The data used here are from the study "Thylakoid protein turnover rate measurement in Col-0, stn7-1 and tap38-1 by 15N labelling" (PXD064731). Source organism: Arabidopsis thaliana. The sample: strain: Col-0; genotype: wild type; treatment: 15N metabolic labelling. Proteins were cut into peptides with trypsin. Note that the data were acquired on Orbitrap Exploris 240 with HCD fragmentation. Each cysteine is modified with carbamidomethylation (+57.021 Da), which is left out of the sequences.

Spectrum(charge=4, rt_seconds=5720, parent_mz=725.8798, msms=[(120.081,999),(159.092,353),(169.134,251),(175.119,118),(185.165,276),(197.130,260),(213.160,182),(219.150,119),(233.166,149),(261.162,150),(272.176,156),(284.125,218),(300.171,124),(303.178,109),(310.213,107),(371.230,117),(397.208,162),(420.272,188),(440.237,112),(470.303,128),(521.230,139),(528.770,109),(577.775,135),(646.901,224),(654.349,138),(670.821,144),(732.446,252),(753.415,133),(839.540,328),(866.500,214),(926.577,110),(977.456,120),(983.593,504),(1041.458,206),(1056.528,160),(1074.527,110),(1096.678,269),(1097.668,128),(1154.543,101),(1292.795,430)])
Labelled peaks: Imm-F (120.081), Imm-W (159.092), y9 (1041.458), b10-18 (1056.528), y11(2+) (670.821), y9(2+) (521.230), y10(2+) (577.775), y9-64 (977.456), a2 (219.150), y1 (175.119), y4 (440.237), y3 (303.178), b10-18(2+) (528.770), y10 (1154.543)
Match: VFSAHFGQLSIIFLWLSGM(ox)YFHGAR
How sure: 0.90
PTMs: oxidation on M19
Molecular formula: C140H198N34O32S
Precursor error: +9.3 ppm
Explained intensity: 36%
Bond coverage: 6 of 24
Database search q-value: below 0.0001